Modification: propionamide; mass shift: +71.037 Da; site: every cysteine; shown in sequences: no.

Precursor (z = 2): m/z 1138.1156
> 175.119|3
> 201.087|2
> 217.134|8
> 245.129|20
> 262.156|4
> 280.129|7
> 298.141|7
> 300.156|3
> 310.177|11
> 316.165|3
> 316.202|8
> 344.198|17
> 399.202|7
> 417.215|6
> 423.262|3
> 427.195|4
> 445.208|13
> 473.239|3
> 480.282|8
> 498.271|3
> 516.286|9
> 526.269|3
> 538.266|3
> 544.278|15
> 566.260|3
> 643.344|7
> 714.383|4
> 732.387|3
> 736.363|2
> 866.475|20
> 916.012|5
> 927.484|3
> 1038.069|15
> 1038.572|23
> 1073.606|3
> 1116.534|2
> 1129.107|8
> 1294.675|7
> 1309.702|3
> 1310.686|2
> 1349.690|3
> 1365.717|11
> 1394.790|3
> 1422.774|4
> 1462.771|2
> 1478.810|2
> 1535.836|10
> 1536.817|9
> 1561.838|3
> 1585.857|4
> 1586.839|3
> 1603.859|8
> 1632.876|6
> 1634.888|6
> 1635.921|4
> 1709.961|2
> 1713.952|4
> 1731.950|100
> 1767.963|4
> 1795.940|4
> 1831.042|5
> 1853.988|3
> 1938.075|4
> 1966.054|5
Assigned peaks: none
Best candidate: none found
Measured neutral mass: 2274.217 Da

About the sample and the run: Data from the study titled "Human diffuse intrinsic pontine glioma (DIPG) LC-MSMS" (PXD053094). Sample from Homo sapiens. Sample conditions: material: anti-Flag immunoprecipitate from whole-cell lysate; extract: Flag affinity pull-down, SDS-PAGE gel bands. The protease here was trypsin. Recorded with HCD fragmentation (instrument: Q Exactive HF).